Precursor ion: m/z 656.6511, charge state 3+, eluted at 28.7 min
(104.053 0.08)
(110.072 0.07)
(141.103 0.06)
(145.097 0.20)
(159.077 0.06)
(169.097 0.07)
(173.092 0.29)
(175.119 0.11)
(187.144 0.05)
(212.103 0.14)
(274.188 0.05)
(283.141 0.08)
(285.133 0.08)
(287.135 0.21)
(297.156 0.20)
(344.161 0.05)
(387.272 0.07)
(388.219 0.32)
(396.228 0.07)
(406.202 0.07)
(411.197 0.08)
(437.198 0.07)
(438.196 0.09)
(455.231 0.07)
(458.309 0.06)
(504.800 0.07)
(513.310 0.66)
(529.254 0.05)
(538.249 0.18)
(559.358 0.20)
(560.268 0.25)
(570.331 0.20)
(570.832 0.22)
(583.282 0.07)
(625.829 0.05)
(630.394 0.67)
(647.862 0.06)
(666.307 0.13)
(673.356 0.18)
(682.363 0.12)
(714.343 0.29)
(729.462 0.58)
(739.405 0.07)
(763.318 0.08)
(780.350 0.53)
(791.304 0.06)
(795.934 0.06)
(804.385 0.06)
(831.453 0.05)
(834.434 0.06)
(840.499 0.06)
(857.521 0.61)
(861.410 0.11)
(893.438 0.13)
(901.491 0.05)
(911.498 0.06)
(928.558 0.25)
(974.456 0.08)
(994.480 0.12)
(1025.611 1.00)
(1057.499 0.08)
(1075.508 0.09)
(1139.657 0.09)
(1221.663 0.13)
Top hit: DANGKDLPYTINQTMMR [99%]
Mods: none
Chemical formula: C82H134N24O28S2
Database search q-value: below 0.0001
Taxon: Cellulophaga lytica
Order not shown by the fragments: D1-L7
Peak identities:
175.119,y1
437.198,y3
538.249,y4
666.307,y5
780.350,y6
893.438,y7
994.480,y8
714.343,b7
406.202,b8 2+
974.456,b9
1075.508,b10
763.318,y6-NH3
1057.499,b10-H2O
529.254,b10-H2O 2+
159.077,a2
104.053,M immonium
Probable second peptide in the scan: TANPAQVATAIVR, 2+, precursor 656.37. Ions: b2 173.092, y2 274.188, b3 287.135, y3 387.272, y4 458.309, y5 559.358, b6 583.282, y6 630.394, y7 729.462, y8 857.521, y9 928.558, y10 1025.611, y11 1139.657

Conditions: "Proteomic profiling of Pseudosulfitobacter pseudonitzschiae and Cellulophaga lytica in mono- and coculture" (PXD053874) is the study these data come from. Species in the dataset: Cellulophaga lytica and Pseudosulfitobacter pseudonitzschiae. Conditions of this sample: material: cells from agar colonies; medium: RMAR agar (1.2% agar). The proteins had been digested by trypsin. The mass spectrometer used was Orbitrap Exploris 480, with HCD as the fragmentation method.